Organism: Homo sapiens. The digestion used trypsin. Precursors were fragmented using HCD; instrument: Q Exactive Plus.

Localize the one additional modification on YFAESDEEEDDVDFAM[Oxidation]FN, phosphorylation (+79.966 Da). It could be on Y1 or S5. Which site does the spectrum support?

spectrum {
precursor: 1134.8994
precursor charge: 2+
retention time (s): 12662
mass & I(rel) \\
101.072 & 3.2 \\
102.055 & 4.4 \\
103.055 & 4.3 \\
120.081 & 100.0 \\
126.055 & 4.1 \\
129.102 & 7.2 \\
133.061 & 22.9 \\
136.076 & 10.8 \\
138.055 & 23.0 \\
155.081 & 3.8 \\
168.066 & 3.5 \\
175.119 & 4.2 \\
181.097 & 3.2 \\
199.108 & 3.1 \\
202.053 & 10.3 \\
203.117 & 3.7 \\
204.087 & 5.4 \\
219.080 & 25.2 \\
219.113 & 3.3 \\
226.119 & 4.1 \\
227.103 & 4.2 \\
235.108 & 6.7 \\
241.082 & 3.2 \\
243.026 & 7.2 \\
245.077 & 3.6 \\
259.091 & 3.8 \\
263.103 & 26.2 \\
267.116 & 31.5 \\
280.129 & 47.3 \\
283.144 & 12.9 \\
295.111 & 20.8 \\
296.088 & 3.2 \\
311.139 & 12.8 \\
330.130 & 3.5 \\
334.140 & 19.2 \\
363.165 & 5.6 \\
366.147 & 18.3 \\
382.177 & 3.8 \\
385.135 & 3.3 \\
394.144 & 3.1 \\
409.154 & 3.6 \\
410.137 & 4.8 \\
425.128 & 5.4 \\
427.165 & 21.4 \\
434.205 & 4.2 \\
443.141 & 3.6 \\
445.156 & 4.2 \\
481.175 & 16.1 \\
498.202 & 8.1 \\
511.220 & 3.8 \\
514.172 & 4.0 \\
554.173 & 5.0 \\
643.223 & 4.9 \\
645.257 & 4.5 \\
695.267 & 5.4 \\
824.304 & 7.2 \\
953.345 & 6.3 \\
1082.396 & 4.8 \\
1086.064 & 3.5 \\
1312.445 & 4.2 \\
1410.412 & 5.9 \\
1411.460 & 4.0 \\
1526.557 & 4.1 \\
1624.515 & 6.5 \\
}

The modification must be on S5, not on Y1, to fit b2 at 311.139, b3 at 382.177 and b4 at 511.220. So it is S5: YFAES[Phospho]DEEEDDVDFAM[Oxidation]FN.

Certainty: 99%
Fragment ions: 102.055 is imm(E); 120.081 is imm(F); 133.061 is y1; 136.076 is imm(Y); 219.080 is int AM[Oxidation]; 219.113 is int FA; 241.082 is int EE-H2O; 245.077 is int DE; 259.091 is int EE; 263.103 is y2-NH3; 267.116 is int M[Oxidation]F-CO; 280.129 is y2; 283.144 is a2; 295.111 is int M[Oxidation]F; 311.139 is b2; 330.130 is int DDV; 334.140 is int DFA; 363.165 is y3-CH4SO; 366.147 is int FAM[Oxidation]; 382.177 is b3; 409.154 is y3-H2O; 410.137 is y3-NH3; 427.165 is y3; 434.205 is y4-CH4SO; 445.156 is int DDVD; 481.175 is y4-NH3; 498.202 is y4; 511.220 is b4; 695.267 is b6-H3PO4; 824.304 is b7-H3PO4; 953.345 is b8-H3PO4; 1082.396 is b9-H3PO4; 1312.445 is b11-H3PO4; 1526.557 is b13-H3PO4; 1624.515 is b13